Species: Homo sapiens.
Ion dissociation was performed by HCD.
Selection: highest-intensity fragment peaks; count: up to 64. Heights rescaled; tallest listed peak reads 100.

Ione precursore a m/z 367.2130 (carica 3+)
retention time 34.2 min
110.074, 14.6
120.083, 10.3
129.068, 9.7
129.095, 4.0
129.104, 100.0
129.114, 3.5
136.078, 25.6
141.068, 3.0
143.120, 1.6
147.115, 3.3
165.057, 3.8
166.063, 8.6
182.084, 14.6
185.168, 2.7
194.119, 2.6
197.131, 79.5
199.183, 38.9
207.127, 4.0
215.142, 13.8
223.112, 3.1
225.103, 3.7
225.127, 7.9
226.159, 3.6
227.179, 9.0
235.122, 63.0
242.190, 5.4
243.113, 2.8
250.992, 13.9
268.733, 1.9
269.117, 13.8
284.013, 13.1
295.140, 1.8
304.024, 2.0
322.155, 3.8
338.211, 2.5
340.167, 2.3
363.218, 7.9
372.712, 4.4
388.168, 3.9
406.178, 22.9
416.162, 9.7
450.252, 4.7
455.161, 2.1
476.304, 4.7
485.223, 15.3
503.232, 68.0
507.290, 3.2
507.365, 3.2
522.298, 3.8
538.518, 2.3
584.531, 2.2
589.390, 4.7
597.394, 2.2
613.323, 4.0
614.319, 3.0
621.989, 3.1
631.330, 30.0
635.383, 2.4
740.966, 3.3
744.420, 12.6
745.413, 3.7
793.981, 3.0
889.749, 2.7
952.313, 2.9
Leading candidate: ELLLKPHSY
Match confidence: 99%
Precursor mass error: +8.9 ppm; Bond coverage: 6 of 8; Source protein: SAM pointed domain-containing Ets transcription factor (SPDEF, O95238); Observed mass: 1098.617 Da; Residues whose order the peaks leave open: E1-L3
Fragment annotation: 110.074 imm(H), 136.078 imm(Y), 182.084 y1, 215.142 a2, 225.127 b2-H2O, 243.113 y4-H2O++, 269.117 y2, 322.155 internal PHS, 338.211 b3-H2O, 363.218 internal KPH, 372.712 y6++, 388.168 y3-H2O, 406.178 y3, 450.252 internal KPHS, 476.304 internal LKPH, 485.223 y4-H2O, 503.232 y4, 613.323 y5-H2O, 631.330 y5, 744.420 y6